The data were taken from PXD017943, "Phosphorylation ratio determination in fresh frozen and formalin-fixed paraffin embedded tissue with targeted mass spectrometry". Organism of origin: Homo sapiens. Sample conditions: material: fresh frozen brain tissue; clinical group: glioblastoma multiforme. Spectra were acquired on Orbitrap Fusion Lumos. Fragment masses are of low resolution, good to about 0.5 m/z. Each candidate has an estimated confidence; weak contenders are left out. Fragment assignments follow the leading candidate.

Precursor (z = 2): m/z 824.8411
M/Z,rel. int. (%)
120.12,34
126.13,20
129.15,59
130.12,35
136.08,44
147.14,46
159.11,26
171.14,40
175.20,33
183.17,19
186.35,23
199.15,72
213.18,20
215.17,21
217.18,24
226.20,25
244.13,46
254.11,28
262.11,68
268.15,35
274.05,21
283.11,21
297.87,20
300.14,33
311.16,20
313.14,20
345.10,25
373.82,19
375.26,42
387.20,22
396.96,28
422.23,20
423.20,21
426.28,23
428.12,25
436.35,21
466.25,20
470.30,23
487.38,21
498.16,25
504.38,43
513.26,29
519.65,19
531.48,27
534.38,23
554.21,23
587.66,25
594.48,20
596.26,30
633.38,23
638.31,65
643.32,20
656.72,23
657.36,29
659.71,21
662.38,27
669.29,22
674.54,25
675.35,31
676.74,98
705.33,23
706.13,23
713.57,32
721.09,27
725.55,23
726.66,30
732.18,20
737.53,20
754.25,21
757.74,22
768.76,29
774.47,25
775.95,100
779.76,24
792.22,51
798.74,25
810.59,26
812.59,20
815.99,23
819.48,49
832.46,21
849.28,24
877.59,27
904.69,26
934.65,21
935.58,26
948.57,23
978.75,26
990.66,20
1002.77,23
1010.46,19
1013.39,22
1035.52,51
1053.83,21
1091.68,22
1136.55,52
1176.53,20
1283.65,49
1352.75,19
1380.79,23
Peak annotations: y1 at 147.14, y2 at 262.11, y3 at 375.26, y4 at 504.38, y5 at 633.38, y6 at 819.48, y7 at 948.57, y8 at 1035.52, y9 at 1136.55, y10 at 1283.65, y12^2 at 774.47, b2 at 199.15, b4 at 513.26, y1-H2O at 129.15, b3-H3PO4 at 268.15, b5-H2O at 596.26, b10-H3PO4 at 1176.53, a2 at 171.14, prec-H3PO4^2 at 775.95, prec-H2O^2 at 815.99, imm F at 120.12, imm W at 159.11
Shortlist:
- TPS(ph)FTSEWEEIDK | 0.98
Matched intensity: 32%
Protein's organism: Homo sapiens
Observed mass: 1647.668 Da
Order not fixed by the main ion series: none